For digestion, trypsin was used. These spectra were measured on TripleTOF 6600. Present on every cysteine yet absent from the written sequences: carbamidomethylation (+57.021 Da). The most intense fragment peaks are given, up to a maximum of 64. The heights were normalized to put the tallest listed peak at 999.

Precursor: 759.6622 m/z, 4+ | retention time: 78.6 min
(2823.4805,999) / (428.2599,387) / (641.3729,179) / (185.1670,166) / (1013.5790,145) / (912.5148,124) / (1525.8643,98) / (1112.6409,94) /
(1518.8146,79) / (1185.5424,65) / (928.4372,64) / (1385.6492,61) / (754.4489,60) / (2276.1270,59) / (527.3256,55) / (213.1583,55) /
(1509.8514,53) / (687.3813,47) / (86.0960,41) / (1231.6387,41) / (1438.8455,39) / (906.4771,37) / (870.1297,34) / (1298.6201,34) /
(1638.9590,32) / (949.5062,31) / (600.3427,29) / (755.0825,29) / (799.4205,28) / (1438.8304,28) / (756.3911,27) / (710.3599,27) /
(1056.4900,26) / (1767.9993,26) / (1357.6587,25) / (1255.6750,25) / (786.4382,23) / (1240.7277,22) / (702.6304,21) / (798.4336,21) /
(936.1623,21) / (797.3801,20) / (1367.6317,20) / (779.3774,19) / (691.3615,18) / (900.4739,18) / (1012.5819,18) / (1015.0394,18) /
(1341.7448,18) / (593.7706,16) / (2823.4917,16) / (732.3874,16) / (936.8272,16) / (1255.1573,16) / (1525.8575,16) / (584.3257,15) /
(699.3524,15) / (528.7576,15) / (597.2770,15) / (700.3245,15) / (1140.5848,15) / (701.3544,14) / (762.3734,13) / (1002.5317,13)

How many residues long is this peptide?
Residues: 28.

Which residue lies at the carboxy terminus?
Arginine [R].

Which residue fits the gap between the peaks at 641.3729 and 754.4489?
A difference of 113.0760 is observed; it matches leucine or isoleucine (L/I), residue mass 113.0841.

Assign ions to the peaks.
- 86.0960: imm L/I
- 185.1670: a2
- 213.1583: b2
- 428.2599: y4
- 527.3256: y5
- 597.2770: internal PNNRD
- 641.3729: y6
- 699.3524: b12²⁺
- 710.3599: internal PNNRDI
- 754.4489: y7
- 870.1297: b24³⁺
- 912.5148: y9
- 1013.5790: y10
- 1112.6409: y11
- 1140.5848: b10
- 1240.7277: y12
- 1255.1573: b23²⁺
- 1438.8304: y14
- 1525.8643: y15
- 1638.9590: y16
- 1767.9993: y17
- 2823.4805: y26

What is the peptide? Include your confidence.
LVPNNRDISMQELSPTKVTGTLNVPVGR (confidence 99%)

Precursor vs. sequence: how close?
Using the theoretical m/z of 759.6631, one obtains an error of -1.2 ppm.